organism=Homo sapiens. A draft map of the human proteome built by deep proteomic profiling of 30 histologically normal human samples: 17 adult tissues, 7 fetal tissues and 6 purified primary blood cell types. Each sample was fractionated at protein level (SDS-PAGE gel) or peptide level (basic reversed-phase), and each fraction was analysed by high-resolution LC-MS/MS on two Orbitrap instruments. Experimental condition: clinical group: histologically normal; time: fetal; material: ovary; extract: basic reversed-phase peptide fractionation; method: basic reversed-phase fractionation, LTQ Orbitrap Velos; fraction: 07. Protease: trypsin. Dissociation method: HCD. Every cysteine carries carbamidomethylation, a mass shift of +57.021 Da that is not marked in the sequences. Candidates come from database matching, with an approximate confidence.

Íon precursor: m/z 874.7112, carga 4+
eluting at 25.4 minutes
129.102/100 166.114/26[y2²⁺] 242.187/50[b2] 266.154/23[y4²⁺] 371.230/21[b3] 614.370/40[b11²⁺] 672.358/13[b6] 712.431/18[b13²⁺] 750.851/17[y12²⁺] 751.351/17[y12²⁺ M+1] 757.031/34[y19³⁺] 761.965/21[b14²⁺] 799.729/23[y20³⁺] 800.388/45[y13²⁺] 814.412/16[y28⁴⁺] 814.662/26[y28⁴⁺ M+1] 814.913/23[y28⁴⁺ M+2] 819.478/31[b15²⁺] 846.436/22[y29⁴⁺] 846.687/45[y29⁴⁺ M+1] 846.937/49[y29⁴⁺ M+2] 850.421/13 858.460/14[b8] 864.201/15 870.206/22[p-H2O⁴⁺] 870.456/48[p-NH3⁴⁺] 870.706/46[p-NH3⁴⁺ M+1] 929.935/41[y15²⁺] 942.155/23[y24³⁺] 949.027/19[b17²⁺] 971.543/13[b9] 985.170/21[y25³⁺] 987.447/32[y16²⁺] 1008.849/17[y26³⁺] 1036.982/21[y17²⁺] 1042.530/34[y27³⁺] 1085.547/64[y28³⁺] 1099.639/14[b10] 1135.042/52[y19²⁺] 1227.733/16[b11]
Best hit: LKETAESVLKKPVVDCVVSVPCFYTDAERR
Match confidence: high
PTMs: only the fixed ones | Theoretical neutral mass: 3494.7902 Da | Error: +7.3 ppm | Backbone bonds with an ion: 17 of 29 | From protein: Heat shock 70 kDa protein 4 (HSPA4, P34932)